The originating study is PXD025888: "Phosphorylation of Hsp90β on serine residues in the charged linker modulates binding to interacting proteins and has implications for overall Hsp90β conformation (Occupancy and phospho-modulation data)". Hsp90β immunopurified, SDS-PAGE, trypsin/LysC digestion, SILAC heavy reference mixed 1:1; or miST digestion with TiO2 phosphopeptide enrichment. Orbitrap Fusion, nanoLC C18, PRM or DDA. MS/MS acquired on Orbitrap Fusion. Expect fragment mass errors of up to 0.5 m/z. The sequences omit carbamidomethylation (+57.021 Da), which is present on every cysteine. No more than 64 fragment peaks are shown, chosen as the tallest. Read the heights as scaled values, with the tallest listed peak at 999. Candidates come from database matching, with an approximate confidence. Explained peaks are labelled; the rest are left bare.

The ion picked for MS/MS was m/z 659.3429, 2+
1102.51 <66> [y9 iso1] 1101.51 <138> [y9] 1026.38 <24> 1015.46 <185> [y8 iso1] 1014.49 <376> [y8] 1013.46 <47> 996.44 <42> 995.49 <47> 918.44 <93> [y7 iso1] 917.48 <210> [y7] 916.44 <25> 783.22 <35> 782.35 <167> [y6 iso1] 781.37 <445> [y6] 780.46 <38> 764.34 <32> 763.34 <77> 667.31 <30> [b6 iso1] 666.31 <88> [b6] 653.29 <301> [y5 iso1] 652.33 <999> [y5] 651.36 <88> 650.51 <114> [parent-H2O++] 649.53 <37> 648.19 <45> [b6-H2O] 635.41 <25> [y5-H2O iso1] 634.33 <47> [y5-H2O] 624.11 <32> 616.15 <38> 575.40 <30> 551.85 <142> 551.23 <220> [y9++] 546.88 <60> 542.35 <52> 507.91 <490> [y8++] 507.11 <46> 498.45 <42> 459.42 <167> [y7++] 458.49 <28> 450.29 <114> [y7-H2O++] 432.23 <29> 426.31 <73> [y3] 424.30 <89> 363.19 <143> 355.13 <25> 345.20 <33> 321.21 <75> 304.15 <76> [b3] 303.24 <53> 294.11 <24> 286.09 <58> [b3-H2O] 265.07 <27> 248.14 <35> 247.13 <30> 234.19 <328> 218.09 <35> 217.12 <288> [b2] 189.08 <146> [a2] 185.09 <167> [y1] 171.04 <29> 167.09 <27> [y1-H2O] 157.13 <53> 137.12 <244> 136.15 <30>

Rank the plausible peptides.
SESPK(+8.01)EPEQLR(+10.01)
Confidence: 99%
Competing matches: none

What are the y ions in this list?
y1, y3, y5, y6, y7, y8 and y9.

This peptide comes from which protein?
Heterogeneous nuclear ribonucleoprotein A1 (HNRNPA1, P09651), residues 4 to 14; it is shared, with other genes numbering 1.

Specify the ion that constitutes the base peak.
mz=652.33; ion=y5; description=the last 5 residues (PEQLR), charge 1+

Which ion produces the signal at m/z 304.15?
The ion observed at m/z 304.15 is b3. It represents the first 3 residues (SES), charge 1+.